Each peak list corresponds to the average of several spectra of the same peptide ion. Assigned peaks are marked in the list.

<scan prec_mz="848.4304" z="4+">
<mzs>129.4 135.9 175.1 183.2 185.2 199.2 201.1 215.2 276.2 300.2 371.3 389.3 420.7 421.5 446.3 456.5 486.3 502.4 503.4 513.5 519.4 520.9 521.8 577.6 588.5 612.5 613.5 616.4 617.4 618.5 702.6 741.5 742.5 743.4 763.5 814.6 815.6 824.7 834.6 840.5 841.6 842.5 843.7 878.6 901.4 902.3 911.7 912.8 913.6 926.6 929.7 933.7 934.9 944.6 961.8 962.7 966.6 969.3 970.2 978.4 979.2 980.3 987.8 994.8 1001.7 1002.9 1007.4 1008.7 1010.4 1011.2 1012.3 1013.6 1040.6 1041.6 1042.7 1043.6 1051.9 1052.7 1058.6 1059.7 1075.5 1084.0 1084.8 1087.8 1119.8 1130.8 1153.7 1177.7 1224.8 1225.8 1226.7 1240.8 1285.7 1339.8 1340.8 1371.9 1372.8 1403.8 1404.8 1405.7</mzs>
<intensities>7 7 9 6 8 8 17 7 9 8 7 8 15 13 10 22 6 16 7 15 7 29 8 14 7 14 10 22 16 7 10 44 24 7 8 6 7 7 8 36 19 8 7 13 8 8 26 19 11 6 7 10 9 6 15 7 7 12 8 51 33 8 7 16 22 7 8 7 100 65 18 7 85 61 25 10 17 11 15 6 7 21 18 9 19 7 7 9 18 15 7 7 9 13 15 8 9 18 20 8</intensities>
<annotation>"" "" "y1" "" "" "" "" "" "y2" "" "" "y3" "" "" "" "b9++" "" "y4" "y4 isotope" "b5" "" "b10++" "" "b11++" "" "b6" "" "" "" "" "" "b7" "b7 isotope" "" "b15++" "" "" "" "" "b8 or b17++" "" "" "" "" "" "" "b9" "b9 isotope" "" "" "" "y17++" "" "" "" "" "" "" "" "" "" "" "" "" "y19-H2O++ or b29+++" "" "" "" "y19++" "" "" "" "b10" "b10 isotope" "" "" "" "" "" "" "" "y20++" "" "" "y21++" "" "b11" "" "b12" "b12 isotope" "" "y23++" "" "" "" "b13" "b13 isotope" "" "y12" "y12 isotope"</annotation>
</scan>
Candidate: RAGLDVEVAEIAFPGPGHGLPEGLEN(deam)M(ox)DLLTR
Estimated probability: 0.99
Elemental formula: C148H236N40O49S

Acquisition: The biological material was derived from Zea mays. Fragmentation method: HCD. Fragment m/z values are accurate only to about 0.5.